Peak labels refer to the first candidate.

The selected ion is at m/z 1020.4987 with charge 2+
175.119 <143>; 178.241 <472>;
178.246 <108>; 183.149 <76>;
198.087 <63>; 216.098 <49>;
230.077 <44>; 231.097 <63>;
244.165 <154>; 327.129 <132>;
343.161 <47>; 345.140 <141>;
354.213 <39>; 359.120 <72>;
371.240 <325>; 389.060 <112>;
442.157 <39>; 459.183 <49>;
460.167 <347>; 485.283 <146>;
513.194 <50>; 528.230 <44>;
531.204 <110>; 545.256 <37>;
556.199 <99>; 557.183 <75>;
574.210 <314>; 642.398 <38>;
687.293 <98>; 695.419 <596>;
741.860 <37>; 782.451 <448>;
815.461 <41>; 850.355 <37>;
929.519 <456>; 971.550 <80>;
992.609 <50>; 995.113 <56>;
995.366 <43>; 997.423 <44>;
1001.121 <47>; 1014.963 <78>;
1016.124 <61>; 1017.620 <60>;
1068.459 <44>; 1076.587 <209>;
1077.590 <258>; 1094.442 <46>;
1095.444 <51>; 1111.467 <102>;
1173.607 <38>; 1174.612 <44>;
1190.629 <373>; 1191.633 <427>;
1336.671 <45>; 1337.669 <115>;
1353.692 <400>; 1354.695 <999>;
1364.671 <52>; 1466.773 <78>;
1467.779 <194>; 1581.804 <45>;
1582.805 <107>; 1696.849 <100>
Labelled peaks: 175.119: y1 +R | 371.240: y3 +PV | 485.283: y4 +N | 695.419: y6 +PL | 782.451: y7 +S | 929.519: y8 +F | 1076.587: y9 +F | 1190.629: y10 +N | 1353.692: y11 +Y | 1466.773: y12 +I | 1581.804: y13 +D | 216.098: b2 +(carb)-AT | 345.140: b3 +E | 459.183: b4 +N | 574.210: b5 +D | 687.293: b6 +I | 850.355: b7 +Y | 1111.467: b9 +NF | 354.213: y3-NH3 | 1173.607: y10-NH3 | 1336.671: y11-NH3 | 198.087: b2-H2O | 327.129: b3-H2O | 442.157: b4-NH3 | 556.199: b5-H2O | 557.183: b5-NH3 | 1094.442: b9-NH3 | 230.077: int(ND) | 231.097: int(TE) | 343.161: int(NDI) | 359.120: int(END) | 460.167: int(TEND) | 1077.590: y9 isotope | 1095.444: b9-NH3 isotope | 1174.612: y10-NH3 isotope | 1191.633: y10 isotope
Shortlist:
* (carb)-ATENDIYNFFSPLNPVR (confidence 35%)
* something else (confidence 65%)
Precursor neutral mass: 2038.983 Da

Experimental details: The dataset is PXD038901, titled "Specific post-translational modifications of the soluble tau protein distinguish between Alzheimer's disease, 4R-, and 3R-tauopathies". The material is from Homo sapiens. Sample details: material: post mortem brain cortex. Proteins were cut into peptides with trypsin. For these measurements the instrument was Orbitrap Fusion Lumos and fragmentation was done by HCD.